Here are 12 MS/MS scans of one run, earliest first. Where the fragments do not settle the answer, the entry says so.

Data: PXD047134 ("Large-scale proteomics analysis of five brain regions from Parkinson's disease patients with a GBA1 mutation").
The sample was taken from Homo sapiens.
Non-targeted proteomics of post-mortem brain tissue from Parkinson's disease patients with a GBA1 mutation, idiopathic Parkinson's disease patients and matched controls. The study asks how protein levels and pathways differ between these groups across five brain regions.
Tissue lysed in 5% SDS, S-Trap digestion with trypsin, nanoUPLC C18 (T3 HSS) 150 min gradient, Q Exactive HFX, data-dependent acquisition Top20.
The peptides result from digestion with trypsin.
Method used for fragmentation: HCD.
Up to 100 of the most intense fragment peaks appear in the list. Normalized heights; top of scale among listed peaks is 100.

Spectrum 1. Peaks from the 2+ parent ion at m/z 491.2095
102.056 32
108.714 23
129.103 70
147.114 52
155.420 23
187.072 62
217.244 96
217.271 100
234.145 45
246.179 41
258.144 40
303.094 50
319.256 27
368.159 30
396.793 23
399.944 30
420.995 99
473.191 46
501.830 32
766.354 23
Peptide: none found

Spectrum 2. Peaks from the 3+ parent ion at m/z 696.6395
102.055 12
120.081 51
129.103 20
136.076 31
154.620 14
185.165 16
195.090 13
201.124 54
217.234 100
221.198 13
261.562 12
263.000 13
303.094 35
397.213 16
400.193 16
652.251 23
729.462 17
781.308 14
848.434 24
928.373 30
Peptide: not identified

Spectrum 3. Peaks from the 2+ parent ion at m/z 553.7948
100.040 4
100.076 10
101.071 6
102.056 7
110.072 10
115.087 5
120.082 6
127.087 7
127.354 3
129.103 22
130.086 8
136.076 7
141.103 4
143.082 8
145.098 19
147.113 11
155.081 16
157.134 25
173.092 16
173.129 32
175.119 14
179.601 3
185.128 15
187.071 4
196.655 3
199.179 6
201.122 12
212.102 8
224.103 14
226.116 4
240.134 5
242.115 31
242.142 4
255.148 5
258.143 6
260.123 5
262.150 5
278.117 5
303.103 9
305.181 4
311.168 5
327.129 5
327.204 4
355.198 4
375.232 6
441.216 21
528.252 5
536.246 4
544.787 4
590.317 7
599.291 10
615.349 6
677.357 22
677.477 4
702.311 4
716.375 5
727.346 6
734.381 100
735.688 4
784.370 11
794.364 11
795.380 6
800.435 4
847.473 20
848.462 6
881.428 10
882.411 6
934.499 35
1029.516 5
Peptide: no confident match

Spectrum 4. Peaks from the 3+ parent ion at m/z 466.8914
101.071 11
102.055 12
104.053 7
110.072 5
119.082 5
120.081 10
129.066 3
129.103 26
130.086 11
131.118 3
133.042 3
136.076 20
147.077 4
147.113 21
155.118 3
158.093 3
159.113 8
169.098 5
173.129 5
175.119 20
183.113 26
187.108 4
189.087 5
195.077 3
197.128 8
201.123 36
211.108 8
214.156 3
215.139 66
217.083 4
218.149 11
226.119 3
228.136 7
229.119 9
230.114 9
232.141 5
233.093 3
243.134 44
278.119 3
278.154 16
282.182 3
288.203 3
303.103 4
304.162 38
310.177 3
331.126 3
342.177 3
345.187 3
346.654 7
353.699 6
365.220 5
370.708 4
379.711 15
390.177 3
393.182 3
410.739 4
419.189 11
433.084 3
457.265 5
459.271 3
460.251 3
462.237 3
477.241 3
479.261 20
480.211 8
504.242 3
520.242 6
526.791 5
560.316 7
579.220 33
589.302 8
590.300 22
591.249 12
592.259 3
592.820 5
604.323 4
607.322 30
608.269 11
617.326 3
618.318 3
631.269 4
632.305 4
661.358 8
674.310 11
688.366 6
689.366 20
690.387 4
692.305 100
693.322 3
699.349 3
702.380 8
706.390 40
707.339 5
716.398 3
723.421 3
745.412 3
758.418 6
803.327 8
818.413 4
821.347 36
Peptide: not identified

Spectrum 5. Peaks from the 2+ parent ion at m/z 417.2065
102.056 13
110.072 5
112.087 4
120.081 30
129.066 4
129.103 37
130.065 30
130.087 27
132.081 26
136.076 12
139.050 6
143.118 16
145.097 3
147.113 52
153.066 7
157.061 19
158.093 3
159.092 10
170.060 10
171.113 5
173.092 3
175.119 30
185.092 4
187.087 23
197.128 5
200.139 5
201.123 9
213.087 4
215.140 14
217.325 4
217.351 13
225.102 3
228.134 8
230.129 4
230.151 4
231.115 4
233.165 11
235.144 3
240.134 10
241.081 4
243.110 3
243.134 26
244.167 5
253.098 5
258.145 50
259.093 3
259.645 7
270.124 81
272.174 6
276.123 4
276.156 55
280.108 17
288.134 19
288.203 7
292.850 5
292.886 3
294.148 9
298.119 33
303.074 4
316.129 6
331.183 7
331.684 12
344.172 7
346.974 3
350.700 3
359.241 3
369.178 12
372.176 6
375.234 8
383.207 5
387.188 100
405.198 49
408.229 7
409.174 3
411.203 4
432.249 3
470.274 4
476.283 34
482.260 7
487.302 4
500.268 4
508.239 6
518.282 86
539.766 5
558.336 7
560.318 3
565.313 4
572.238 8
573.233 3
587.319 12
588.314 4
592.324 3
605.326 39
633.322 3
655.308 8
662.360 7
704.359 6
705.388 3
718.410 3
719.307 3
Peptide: MPSIEEK (confidence 60%)
Fragment matches: {"immonium E": 102.056, "y1-H2O": 129.103, "y1-NH3": 130.087, "y1": 147.113, "y2-H2O": 258.145, "y4++": 259.645, "y2": 276.156, "a3": 288.134, "b3-H2O": 298.119, "b3": 316.129, "internal IEE": 372.176, "y3-H2O": 387.188, "y3": 405.198, "b4-H2O": 411.203, "y4-H2O": 500.268, "y4": 518.282}

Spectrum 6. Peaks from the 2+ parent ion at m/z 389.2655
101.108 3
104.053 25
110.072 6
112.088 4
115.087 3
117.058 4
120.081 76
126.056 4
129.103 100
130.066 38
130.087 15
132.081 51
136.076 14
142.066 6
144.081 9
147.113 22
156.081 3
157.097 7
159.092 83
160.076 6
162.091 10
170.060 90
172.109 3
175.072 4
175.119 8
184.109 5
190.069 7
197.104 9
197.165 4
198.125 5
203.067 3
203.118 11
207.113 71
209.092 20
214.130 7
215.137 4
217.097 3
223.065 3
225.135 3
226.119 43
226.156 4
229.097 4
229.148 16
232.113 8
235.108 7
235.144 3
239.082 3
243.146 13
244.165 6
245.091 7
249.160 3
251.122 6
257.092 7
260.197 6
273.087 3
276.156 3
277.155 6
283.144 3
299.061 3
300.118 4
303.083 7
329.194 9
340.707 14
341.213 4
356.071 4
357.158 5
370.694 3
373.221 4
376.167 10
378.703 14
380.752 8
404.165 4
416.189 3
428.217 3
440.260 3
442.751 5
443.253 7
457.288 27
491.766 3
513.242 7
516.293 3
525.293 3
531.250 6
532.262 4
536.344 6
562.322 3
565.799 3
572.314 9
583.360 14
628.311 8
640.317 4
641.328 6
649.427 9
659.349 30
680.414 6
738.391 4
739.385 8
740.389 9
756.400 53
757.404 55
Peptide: unidentified

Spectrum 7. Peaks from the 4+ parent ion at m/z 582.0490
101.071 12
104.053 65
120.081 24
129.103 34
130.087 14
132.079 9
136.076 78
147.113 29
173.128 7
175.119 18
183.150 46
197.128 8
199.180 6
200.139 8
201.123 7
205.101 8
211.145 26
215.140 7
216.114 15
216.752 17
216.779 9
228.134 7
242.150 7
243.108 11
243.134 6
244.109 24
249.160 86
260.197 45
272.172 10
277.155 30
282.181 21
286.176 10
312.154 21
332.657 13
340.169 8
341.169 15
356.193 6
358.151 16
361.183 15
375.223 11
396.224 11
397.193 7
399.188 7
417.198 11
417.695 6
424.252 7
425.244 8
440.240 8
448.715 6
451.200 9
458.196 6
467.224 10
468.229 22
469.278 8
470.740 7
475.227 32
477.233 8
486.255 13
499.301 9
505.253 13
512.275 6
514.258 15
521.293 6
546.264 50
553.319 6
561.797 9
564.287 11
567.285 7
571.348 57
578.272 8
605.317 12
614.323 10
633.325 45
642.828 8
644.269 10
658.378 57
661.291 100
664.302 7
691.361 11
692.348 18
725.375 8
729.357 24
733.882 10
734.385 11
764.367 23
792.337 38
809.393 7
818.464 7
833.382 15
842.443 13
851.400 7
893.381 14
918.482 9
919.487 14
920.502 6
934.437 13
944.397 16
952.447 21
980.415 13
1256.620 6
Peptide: none found
Some peaks fit a peptide that may have been co-isolated: KLEDFMSTMDANGER [z=3] - y1 175.119, y3 361.183, y4 475.227, b4 486.255, y5 546.264, b5 633.325, y6 661.291, b6 764.367, b7 851.400, y8 893.381, b8 952.447, y9 980.415

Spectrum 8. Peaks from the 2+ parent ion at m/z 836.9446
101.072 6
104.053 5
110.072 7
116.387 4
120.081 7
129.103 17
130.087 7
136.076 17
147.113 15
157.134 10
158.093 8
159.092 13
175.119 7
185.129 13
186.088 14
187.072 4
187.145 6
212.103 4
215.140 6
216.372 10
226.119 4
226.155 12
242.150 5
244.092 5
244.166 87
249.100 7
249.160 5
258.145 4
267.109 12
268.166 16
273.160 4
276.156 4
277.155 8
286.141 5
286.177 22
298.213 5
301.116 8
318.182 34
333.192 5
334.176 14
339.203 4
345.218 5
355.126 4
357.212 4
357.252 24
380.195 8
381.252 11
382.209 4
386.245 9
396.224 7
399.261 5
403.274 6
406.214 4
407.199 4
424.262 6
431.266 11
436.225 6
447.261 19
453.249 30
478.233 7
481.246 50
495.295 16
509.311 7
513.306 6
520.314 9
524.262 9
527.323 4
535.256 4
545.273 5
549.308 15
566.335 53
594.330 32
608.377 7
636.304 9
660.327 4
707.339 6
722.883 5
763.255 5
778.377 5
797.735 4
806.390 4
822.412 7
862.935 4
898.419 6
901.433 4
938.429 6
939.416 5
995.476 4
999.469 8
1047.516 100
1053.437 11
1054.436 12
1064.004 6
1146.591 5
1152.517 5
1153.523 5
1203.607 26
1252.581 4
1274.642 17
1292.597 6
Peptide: no confident match

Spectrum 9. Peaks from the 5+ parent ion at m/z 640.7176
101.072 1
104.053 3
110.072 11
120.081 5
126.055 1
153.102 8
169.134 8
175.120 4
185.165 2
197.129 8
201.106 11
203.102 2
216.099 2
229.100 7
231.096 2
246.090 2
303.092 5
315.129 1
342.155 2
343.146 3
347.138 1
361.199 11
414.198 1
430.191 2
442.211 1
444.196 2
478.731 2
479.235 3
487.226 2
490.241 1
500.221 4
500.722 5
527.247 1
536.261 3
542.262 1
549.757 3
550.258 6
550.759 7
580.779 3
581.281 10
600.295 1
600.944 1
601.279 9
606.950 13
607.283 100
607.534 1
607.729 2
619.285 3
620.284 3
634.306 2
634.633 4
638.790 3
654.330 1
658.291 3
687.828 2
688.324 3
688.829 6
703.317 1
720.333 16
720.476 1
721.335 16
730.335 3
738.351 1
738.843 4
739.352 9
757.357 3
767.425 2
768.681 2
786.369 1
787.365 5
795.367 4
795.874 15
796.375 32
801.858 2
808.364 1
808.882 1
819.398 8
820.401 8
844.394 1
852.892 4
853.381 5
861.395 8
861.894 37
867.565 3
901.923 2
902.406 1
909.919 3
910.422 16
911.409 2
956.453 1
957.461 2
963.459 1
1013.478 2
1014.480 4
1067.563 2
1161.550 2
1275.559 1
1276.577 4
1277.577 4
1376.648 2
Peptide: unidentified
Some peaks fit a peptide that may have been co-isolated: VPMNTVDFGHVTEEWR [z=3] - y1 175.120, b2 197.129, y2 361.199, b4 442.211, y3 490.241, y4 619.285, y5 720.333, b7 757.357, y6 819.398, y7 956.453, y8 1013.478

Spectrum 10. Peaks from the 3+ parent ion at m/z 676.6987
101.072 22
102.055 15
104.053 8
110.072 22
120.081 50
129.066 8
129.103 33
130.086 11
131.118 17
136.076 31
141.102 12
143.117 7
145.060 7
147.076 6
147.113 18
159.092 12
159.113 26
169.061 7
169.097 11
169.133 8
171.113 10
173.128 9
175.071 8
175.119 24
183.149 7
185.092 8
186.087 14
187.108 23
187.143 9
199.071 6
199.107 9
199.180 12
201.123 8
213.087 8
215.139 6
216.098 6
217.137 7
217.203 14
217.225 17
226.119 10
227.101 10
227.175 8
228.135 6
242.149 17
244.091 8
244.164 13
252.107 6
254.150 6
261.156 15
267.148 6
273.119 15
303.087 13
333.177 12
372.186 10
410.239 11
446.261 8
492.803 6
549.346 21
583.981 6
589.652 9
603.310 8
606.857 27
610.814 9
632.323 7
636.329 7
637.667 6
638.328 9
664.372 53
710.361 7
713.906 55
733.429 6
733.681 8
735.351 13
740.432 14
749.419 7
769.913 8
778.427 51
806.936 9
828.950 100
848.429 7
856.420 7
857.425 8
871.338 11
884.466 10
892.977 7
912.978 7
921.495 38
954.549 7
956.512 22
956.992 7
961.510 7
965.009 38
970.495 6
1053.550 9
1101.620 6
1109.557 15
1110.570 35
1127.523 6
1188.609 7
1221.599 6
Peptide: no reliable match

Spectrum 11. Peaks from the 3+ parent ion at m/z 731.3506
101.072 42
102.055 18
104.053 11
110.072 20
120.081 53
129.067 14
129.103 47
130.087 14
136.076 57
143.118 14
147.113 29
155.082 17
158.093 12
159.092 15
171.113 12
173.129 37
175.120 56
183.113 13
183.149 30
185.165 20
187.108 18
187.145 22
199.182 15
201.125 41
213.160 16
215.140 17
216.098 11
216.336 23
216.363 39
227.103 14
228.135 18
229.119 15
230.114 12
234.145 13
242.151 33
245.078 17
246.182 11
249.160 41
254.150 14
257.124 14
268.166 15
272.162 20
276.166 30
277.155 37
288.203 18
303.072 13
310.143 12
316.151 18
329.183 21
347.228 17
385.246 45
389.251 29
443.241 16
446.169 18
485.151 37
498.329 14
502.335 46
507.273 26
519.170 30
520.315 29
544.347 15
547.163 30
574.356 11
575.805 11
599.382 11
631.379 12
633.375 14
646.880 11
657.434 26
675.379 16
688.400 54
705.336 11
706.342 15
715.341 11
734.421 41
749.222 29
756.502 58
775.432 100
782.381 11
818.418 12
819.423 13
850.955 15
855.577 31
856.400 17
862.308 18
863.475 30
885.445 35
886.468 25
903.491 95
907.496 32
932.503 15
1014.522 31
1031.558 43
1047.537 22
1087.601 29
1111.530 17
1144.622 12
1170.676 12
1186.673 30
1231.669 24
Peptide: no peptide assigned

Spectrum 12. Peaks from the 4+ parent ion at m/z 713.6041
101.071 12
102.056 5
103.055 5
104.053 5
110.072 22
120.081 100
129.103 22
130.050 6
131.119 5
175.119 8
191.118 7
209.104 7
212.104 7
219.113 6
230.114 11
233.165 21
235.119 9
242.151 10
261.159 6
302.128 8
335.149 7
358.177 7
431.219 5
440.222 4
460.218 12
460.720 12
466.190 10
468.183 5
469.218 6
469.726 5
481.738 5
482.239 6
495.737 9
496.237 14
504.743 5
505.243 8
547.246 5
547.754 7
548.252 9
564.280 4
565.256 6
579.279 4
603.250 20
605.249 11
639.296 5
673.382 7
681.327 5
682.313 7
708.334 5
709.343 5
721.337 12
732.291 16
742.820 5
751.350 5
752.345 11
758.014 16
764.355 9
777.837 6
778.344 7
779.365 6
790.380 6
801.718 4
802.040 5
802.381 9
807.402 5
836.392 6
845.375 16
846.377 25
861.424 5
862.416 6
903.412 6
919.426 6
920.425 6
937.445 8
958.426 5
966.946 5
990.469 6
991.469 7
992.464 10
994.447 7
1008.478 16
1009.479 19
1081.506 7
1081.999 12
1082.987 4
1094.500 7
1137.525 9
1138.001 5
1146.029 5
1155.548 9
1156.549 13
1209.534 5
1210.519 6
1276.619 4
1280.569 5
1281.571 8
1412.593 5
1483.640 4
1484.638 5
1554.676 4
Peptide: unknown